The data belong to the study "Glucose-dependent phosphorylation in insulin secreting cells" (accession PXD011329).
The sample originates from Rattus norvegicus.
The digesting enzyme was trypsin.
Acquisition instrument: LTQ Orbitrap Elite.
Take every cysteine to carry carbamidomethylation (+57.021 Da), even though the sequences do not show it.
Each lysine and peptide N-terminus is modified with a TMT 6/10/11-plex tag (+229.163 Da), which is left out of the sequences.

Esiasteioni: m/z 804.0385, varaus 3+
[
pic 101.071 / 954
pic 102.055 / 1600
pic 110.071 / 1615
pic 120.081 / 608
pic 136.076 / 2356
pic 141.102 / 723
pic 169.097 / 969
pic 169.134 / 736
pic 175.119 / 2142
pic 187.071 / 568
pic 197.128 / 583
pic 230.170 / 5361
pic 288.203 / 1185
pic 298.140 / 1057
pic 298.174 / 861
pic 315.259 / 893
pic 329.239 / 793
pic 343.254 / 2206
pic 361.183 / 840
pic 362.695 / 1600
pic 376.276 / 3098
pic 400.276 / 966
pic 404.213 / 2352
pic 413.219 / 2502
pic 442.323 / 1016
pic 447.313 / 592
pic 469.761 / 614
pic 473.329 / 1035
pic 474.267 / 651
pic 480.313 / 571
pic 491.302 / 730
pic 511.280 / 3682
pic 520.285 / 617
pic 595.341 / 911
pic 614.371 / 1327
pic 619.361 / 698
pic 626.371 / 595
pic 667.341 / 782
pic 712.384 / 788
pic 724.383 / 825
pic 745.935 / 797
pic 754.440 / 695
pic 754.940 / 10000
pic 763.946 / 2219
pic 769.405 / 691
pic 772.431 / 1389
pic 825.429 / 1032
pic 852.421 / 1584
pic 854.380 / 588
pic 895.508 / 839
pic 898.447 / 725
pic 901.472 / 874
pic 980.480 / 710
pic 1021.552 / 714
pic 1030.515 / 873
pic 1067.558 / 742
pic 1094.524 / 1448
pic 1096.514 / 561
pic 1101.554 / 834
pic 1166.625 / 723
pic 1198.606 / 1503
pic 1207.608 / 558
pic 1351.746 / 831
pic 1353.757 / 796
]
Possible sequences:
- VAQS(ph)DGEESPAEEGQLLGER (confidence 0.95)
Modified residues: phosphorylation on S4
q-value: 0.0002
Species: Rattus norvegicus
Observed mass: 2409.094 Da
Peaks accounted for: y1 = 175.12; y3 = 361.18; y4 = 474.27; y7 = 772.43; y8 = 901.47; y9 = 1030.52; y10 = 1101.55; y11 = 1198.61; b1 = 329.24; b2 = 400.28; b5-H3PO4 = 712.38; b6-H3PO4 = 769.41; b7-H3PO4 = 898.45; Imm-Q = 101.07; Imm-E = 102.06; cleaved tag = 230.17